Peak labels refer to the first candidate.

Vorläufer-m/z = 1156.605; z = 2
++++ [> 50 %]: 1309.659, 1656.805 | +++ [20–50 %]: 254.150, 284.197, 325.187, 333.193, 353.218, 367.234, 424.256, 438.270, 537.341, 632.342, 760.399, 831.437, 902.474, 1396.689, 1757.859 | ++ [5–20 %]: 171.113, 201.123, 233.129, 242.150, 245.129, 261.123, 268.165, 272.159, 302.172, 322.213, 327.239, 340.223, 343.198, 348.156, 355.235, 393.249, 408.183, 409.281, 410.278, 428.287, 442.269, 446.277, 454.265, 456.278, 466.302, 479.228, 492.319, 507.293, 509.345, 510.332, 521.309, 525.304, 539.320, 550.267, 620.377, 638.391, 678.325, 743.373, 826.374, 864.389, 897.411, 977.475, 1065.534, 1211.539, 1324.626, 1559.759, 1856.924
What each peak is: 171.11 [b2] | 201.12 [int(TV)] | 233.13 [int(PY-CO)] | 242.15 [int(GLA)] | 245.13 [int(PF)] | 254.15 [int(ATV-H2O)] | 261.12 [int(PY)] | 272.16 [int(ATV)] | 284.20 [b3] | 302.17 [int(TVT)] | 327.24 [a4] | 333.19 [y2] | 343.20 [int(GLAT)] | 348.16 [int(PYS)] | 355.24 [b4] | 428.29 [a5] | 438.27 [b5-H2O] | 446.28 [y3] | 456.28 [b5] | 479.23 [int(PFYA)] | 537.34 [b6-H2O] | 550.27 [int(PFYAA)] | 632.34 [y5] | 638.39 [b7-H2O] | 678.33 [int(PFYAAQ)] | 743.37 [y6-NH3] | 760.40 [y6] | 831.44 [y7] | 902.47 [y8] | 1065.53 [y9] | 1309.66 [y11] | 1396.69 [y12] | 1559.76 [y13] | 1656.81 [y14] | 1757.86 [y15] | 1856.92 [y16]
Putative peptide: LGLATVTPYSPFYAAQGEIWK [very strong, 99%]
Molecular formula: C111H162N24O30
Calculated monoisotopic mass: 2311.1889 Da
Bond coverage: 16 of 20
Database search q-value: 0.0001
From protein: VWFA domain-containing protein (kola-4, Q9XUT9)
Residues: 225-245
Precursor neutral mass: 2311.195 Da

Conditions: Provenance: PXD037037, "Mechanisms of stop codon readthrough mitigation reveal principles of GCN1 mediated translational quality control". Organisms in this study: Caenorhabditis elegans and Homo sapiens. The proteins underwent trypsin digestion. Note that the data were acquired on Q Exactive HF with HCD fragmentation.